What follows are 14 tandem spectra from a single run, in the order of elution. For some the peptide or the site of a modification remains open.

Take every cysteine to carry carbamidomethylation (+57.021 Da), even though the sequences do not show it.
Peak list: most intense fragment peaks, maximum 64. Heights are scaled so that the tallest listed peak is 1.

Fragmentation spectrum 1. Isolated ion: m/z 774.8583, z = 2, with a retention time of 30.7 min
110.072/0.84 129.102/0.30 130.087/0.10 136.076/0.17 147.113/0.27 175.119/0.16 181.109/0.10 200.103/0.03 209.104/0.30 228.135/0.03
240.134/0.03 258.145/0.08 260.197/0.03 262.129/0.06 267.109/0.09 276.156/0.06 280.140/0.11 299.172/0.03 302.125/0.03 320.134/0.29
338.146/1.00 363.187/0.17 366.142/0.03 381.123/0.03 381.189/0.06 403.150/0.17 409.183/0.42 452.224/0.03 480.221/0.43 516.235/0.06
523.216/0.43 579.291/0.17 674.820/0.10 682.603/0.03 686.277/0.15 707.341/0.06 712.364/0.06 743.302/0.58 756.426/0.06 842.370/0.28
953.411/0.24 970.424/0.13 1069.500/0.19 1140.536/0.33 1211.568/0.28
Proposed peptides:
1. AEHAAVQVGYCSEK: 99%
Peak assignments: 338.146 (b3), 110.072 (immonium H), 743.302 (y6), 480.221 (b5), 523.216 (y4), 409.183 (b4), 1140.536 (y10), 209.104 (internal HA), 129.102 (y1-H2O), 320.134 (b3-H2O), 842.370 (y7), 1211.568 (y11), 147.113 (y1), 953.411 (y8-NH3), 1069.500 (y9), 136.076 (immonium Y), 363.187 (y3), 579.291 (b6), 686.277 (y5), 970.424 (y8), 280.140 (internal HAA), 181.109 (internal HA-CO), 674.820 (y12++), 130.087 (y1-NH3), 267.109 (internal EH), 258.145 (y2-H2O), 707.341 (b7), 381.189 (a4), 276.156 (y2), 228.135 (internal VQ), 299.172 (internal AVQ), 452.224 (a5), 381.123 (internal GYC)

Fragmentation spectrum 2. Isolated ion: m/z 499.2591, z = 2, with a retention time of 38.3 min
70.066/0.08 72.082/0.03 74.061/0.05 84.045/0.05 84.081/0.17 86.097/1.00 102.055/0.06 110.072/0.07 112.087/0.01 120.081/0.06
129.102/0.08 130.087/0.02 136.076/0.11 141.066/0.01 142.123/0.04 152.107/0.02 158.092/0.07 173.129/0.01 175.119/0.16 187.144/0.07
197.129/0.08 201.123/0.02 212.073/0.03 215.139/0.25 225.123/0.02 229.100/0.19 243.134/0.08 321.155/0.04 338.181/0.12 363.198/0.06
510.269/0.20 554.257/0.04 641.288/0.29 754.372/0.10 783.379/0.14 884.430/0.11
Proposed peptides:
1. ELISSEYR picked at isotope +1: 90%
Peak assignments: 86.097 (immonium L/I), 641.288 (y5), 215.139 (a2), 175.119 (y1), 338.181 (y2), 136.076 (immonium Y), 754.372 (y6), 243.134 (b2), 158.092 (y1-NH3), 102.055 (a1), 84.045 (immonium E-H2O), 554.257 (y4), 321.155 (y2-NH3), 201.123 (internal IS), 225.123 (b2-H2O), 112.087 (immonium R-NH3), 173.129 (internal IS-CO)

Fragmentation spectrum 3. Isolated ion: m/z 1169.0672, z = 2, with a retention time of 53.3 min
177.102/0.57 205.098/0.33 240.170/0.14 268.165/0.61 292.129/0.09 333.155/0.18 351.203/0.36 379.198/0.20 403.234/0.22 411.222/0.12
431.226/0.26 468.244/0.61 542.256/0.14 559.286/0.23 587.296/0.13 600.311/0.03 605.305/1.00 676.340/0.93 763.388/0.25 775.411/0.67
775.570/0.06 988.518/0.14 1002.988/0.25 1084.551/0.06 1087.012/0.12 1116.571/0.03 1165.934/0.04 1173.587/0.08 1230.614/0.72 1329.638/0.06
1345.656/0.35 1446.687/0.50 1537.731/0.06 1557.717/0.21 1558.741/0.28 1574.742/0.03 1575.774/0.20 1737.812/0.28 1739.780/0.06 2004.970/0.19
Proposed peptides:
1. GFQPGLYQTN(deam)GGGANVVAHGYTK: 99%
Peak assignments: 605.305 (y5), 676.340 (y6), 1230.614 (y13), 775.411 (y7), 268.165 (internal PGL), 468.244 (y4), 177.102 (a2), 1446.687 (y15), 1345.656 (y14), 205.098 (b2), 1737.812 (y17), 431.226 (internal PGLY), 763.388 (b7), 1002.988 (y20++), 559.286 (internal PGLYQ), 1557.717 (y16-NH3), 2004.970 (y20), 333.155 (b3), 988.518 (y9), 587.296 (y12++), 1087.012 (b22-H2O++), 411.222 (y3), 292.129 (internal YQ), 1173.587 (y12), 1574.742 (y16), 1116.571 (y11), 600.311 (b6)

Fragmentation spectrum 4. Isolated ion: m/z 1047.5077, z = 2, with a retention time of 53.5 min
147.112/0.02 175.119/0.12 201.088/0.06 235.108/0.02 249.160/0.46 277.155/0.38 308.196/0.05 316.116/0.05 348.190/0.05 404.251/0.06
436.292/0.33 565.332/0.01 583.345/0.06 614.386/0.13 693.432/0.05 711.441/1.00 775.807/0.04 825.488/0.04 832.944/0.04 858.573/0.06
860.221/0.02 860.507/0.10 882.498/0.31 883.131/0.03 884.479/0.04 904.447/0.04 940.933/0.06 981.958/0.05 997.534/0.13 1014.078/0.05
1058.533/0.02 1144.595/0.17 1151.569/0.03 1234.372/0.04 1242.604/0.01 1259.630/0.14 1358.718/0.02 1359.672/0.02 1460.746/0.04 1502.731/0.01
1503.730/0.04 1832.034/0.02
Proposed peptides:
1. LYAEDGSVDFN(deam)GNPPLKEK: 99%
Peak assignments: 711.441 (y6), 249.160 (a2), 277.155 (b2), 436.292 (internal PPLK), 882.498 (y8), 1144.595 (y10), 1259.630 (y11), 614.386 (y5), 997.534 (y9), 404.251 (y3), 201.088 (internal AE), 693.432 (y6-H2O), 316.116 (internal AED), 348.190 (b3), 308.196 (internal PPL), 981.958 (y18-H2O++), 825.488 (y7), 1358.718 (y12), 147.112 (y1), 235.108 (internal YA), 1242.604 (y11-NH3), 565.332 (internal PPLKE), 1502.731 (y14)

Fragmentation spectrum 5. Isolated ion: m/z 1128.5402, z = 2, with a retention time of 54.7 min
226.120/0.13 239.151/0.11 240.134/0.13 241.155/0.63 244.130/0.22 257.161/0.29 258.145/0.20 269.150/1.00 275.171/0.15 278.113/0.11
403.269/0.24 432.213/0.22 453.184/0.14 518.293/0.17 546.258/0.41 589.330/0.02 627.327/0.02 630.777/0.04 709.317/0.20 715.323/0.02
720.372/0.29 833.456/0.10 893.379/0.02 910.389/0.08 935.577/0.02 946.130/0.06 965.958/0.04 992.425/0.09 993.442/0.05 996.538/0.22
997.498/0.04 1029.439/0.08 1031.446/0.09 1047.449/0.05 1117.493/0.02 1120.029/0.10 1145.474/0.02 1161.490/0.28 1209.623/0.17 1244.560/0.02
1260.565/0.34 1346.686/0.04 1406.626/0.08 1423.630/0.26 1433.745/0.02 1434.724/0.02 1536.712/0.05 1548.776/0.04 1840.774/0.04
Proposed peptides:
1. (+26)-LEYNYNSHNVYIMADKQK: 90%
Peak assignments: 269.150 (b2), 241.155 (a2), 546.258 (b4), 1260.565 (b10), 257.161 (y2-H2O), 720.372 (y6), 1161.490 (b9), 1423.630 (b11), 403.269 (y3), 244.130 (internal DK), 432.213 (b3), 258.145 (y2-NH3), 709.317 (b5), 518.293 (y4), 1209.623 (y10), 275.171 (y2), 453.184 (internal NSHN), 278.113 (internal YN), 1120.029 (precursor-NH3++), 833.456 (y7), 1029.439 (b8-H2O), 910.389 (b7), 1047.449 (b8), 1536.712 (b12), 1346.686 (y11), 630.777 (b10++), 893.379 (b7-NH3), 589.330 (y5)

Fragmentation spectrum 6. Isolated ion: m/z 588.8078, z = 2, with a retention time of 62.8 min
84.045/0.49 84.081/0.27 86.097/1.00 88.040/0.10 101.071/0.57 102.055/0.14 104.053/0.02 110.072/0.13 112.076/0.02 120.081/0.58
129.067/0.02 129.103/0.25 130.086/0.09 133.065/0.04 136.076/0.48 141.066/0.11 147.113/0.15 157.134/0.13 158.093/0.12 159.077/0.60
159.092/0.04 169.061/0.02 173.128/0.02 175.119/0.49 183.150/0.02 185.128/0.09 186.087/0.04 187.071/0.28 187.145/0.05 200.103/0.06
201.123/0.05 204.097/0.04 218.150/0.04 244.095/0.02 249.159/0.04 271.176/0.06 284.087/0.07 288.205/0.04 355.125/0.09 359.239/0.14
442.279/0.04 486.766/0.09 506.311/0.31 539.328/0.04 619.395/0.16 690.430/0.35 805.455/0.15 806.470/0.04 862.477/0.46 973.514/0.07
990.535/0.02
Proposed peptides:
1. DAQGDALFALR: 90%
Peak assignments: 86.097 (immonium L/I), 159.077 (a2), 120.081 (immonium F), 101.071 (immonium Q), 175.119 (y1), 84.045 (immonium Q-NH3), 862.477 (y8), 690.430 (y6), 506.311 (y4), 187.071 (b2), 619.395 (y5), 805.455 (y7), 359.239 (y3), 157.134 (internal AL-CO), 158.093 (y1-NH3), 88.040 (a1), 185.128 (internal AL), 355.125 (b4-NH3), 486.766 (y9-H2O++), 973.514 (y9-NH3), 271.176 (y2-NH3), 200.103 (internal AQ), 186.087 (internal QG), 288.205 (y2), 990.535 (y9), 169.061 (b2-H2O), 244.095 (internal GDA)

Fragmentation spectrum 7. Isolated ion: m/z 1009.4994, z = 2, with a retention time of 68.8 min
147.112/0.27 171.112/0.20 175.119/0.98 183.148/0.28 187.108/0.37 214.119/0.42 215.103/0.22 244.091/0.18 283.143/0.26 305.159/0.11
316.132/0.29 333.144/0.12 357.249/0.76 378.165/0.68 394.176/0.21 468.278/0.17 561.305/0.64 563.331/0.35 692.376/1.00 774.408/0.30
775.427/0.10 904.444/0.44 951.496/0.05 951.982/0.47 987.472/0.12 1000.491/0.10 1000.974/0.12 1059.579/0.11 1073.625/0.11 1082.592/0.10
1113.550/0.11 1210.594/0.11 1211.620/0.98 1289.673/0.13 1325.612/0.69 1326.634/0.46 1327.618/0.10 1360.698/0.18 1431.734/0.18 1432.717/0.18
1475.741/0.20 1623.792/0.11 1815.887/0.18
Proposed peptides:
1. DVYFTYPARPDEQIFR picked at isotope +1: 99%
Peak assignments: 692.376 (y5), 1211.620 (y10-NH3), 175.119 (y1), 1325.612 (b11), 378.165 (b3), 904.444 (y7), 187.108 (a2), 563.331 (y4), 215.103 (b2), 1475.741 (y12-NH3), 305.159 (y2-NH3), 1113.550 (b9), 1210.594 (b10), 1000.491 (precursor-NH3++), 951.496 (y15++)

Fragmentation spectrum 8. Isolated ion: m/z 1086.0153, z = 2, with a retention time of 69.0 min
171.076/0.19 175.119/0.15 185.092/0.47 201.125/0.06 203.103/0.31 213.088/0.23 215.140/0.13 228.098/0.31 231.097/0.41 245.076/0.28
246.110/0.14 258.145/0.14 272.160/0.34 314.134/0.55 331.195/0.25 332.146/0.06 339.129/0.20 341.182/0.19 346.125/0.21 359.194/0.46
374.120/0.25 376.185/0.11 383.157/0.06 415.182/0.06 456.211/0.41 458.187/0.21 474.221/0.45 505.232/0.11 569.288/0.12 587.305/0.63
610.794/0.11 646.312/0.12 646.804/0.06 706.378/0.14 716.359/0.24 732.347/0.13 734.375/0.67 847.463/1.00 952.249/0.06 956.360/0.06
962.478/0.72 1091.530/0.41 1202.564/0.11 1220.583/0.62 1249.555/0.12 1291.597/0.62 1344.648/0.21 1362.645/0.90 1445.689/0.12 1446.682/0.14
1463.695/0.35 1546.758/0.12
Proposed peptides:
1. KTEDLFLDEEAATTETSGLT: 99%
Peak assignments: 847.463 (b7), 1362.645 (b12), 962.478 (b8), 734.375 (b6), 587.305 (b5), 1220.583 (b10), 1291.597 (b11), 314.134 (internal TTE-H2O), 185.092 (internal TT-H2O), 359.194 (b3), 474.221 (b4), 456.211 (b4-H2O), 1091.530 (b9), 231.097 (internal TE), 1463.695 (b13), 272.160 (y3-H2O), 228.098 (internal TSG-H2O), 203.103 (internal TT), 245.076 (internal ED), 374.120 (internal DEE), 331.195 (a3), 716.359 (b6-H2O), 213.088 (internal TE-H2O), 346.125 (internal TED), 1344.648 (b12-H2O), 341.182 (b3-H2O), 706.378 (a6), 258.145 (internal SGL), 246.110 (internal TSG), 1446.682 (b13-NH3), 215.140 (y2-H2O), 732.347 (b13++), 569.288 (b5-H2O), 1445.689 (b13-H2O), 646.312 (b11++), 610.794 (b10++), 1202.564 (b10-H2O), 505.232 (internal EDLF), 332.146 (internal TTE)

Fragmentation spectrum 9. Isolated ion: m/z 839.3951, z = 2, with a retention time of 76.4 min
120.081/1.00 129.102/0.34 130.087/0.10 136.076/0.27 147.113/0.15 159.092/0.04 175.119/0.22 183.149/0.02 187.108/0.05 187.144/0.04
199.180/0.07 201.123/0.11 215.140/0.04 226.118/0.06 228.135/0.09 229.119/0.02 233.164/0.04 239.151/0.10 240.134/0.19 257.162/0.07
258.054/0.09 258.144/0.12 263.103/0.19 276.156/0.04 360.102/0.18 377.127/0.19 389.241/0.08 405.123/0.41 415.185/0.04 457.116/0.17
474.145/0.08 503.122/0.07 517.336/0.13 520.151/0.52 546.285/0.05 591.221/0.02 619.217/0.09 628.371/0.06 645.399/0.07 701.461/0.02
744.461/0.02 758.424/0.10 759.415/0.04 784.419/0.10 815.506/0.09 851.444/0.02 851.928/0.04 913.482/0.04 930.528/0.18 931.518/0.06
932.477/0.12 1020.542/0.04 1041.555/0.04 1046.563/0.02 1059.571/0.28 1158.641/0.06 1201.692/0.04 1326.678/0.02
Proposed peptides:
1. CN(-nh3)FDVEDAVQKLEK: 75%
Peak assignments: 120.081 (immonium F), 520.151 (b4), 405.123 (b3), 129.102 (y1-H2O), 1059.571 (y9), 263.103 (internal FD), 377.127 (a3), 930.528 (y8), 147.113 (y1), 517.336 (y4), 258.144 (y2-H2O), 201.123 (internal VE-CO), 130.087 (y1-NH3), 228.135 (internal VQ), 258.054 (b2), 815.506 (y7), 619.217 (b5), 389.241 (y3), 257.162 (internal QK), 645.399 (y5), 503.122 (b4-NH3), 1158.641 (y10), 628.371 (y5-NH3), 415.185 (internal VEDA), 276.156 (y2), 1041.555 (y9-H2O), 591.221 (a5), 229.119 (internal VE), 744.461 (y6)

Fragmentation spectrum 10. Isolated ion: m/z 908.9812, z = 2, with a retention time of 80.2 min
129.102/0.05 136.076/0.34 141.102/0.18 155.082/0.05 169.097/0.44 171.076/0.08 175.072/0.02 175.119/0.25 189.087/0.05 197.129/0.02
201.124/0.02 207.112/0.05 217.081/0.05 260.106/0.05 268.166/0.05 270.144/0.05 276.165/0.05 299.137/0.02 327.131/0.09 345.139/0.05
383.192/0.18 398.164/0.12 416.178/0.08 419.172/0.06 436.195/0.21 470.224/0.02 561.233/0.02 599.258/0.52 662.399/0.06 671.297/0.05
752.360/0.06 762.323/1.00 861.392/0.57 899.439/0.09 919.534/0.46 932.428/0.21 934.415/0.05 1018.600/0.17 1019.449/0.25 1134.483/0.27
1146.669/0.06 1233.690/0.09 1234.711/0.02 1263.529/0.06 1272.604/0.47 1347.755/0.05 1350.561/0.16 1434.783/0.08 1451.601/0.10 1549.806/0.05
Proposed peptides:
1. (+26)-AAVDSNSQVGSIFQVLR: 85%
Peak assignments: 919.534 (y8), 169.097 (b2), 175.119 (y1), 383.192 (b4), 141.102 (a2), 1018.600 (y9), 1233.690 (y11), 416.178 (internal VDSN), 1434.783 (y13), 662.399 (y5), 1146.669 (y10), 1549.806 (y14), 268.166 (b3), 671.297 (b7), 470.224 (b5)

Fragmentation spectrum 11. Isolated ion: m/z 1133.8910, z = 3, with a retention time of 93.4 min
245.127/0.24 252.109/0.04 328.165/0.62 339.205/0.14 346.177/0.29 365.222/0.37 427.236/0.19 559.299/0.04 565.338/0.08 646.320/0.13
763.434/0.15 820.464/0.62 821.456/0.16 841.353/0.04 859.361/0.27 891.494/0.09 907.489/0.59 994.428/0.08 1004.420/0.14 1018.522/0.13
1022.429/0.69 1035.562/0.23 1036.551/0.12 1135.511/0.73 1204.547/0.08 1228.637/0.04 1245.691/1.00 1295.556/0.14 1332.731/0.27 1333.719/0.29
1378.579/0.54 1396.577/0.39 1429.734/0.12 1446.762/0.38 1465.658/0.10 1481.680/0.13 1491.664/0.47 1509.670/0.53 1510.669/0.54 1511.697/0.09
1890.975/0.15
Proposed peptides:
1. GDDGYLTHYICTIPFTVNSPLQSGPTSIFAK: 99%
Peak assignments: 1245.691 (y12), 1135.511 (b10), 1022.429 (b9), 328.165 (internal PFT-H2O), 820.464 (y8), 907.489 (y9), 1510.669 (b13 13C), 1378.579 (b12-H2O), 1509.670 (b13), 1491.664 (b13-H2O), 1396.577 (b12), 1446.762 (y14), 365.222 (y3), 346.177 (internal PFT), 1332.731 (y13), 859.361 (b8), 1035.562 (y10), 763.434 (y7), 1890.975 (y18), 1004.420 (b9-H2O), 1295.556 (b11), 339.205 (internal PLQ), 1018.522 (y10-NH3), 646.320 (internal PFTVNS), 1481.680 (a13), 1429.734 (y14-NH3), 994.428 (a9), 565.338 (y5), 841.353 (b8-H2O), 1228.637 (y12-NH3)

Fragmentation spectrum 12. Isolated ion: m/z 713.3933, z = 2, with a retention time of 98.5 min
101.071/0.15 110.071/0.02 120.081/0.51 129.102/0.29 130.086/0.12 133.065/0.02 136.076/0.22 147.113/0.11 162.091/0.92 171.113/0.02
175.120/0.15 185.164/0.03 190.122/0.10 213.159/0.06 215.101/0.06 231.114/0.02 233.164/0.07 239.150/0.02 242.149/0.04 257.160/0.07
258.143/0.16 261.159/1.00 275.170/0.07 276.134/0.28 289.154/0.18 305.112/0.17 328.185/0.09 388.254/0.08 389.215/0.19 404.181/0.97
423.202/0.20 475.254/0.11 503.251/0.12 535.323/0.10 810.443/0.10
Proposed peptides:
1. (+26)-VYDVIFQFIQK: 90%
Peak assignments: 261.159 (a2), 404.181 (b3), 120.081 (immonium F), 129.102 (y1-H2O), 276.134 (internal FQ), 136.076 (immonium Y), 423.202 (internal FQF), 389.215 (internal IFQ), 289.154 (b2), 258.143 (y2-NH3), 101.071 (immonium Q), 503.251 (b4), 130.086 (y1-NH3), 147.113 (y1), 475.254 (a4), 535.323 (y4), 810.443 (y6), 328.185 (internal DVI), 388.254 (y3), 257.160 (y2-H2O), 275.170 (y2), 215.101 (internal DV), 213.159 (internal VI), 242.149 (internal IQ), 185.164 (internal VI-CO)

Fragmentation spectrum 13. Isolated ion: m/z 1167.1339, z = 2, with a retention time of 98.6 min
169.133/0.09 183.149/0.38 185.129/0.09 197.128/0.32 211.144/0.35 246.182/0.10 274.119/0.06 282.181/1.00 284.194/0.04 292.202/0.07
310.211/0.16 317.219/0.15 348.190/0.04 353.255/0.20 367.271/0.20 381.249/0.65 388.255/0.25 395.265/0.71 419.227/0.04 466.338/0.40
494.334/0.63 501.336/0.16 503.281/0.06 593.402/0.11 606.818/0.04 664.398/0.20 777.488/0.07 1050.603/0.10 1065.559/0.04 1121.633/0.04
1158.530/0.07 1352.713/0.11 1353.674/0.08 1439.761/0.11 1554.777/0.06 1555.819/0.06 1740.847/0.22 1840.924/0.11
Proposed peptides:
1. VPIALVGEN(deam)GNFASWLYIAAVK: 95%
Peak assignments: 282.181 (internal PIA), 395.265 (internal PIAL), 381.249 (b4), 494.334 (b5), 466.338 (a5), 183.149 (internal PI-CO), 211.144 (internal PI), 197.128 (b2), 388.255 (y4), 1740.847 (y16), 353.255 (a4), 664.398 (y6), 310.211 (b3), 501.336 (y5), 317.219 (y3), 1439.761 (y13), 593.402 (b6), 1050.603 (y9), 246.182 (y2), 169.133 (a2), 185.129 (internal IA), 1353.674 (b14-NH3), 292.202 (b3-H2O), 777.488 (y7), 1554.777 (y14), 274.119 (internal SW), 419.227 (internal YIAA), 1065.559 (b11), 284.194 (internal ALV), 1121.633 (y10), 348.190 (internal YIA)

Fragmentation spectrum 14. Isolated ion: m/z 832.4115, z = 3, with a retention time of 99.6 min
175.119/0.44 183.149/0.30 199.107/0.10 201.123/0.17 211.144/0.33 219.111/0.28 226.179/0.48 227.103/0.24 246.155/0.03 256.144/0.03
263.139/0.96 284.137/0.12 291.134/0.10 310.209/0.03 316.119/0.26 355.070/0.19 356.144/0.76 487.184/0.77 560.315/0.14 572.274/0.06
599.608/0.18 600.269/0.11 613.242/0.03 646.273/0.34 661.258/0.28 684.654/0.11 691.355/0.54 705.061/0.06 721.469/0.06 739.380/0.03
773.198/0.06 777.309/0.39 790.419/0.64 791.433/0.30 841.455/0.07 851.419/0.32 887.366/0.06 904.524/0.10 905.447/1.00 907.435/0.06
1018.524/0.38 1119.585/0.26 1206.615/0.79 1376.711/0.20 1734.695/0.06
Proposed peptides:
1. (+26)-TYPEEMIQTGISTIDVMNSIAR: 80%
Peak assignments: 905.447 (y8), 263.139 (a2), 1206.615 (y11), 487.184 (internal PEEM), 356.144 (internal PEE), 790.419 (y7), 691.355 (y6), 175.119 (y1), 777.309 (b6), 1018.524 (y9), 646.273 (b5), 1119.585 (y10), 227.103 (internal PE), 1376.711 (y13), 201.123 (internal IS), 560.315 (y5), 600.269 (internal PEEMI), 199.107 (internal PE-CO), 291.134 (b2), 739.380 (y14++), 246.155 (y2)

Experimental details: Derived from Arabidopsis thaliana. Experimental condition: strain: Col-0; material: roots; treatment: naphthyl acetic acid; dose: 5 µM; time: 3 days after treatment (17 days growth); medium: 0.3x Murashige and Skoog, 1% sucrose, liquid; extract: anti-GFP co-immunoprecipitation of crosslinked microsomes. Cleavage enzyme: trypsin. Data were collected on Q Exactive.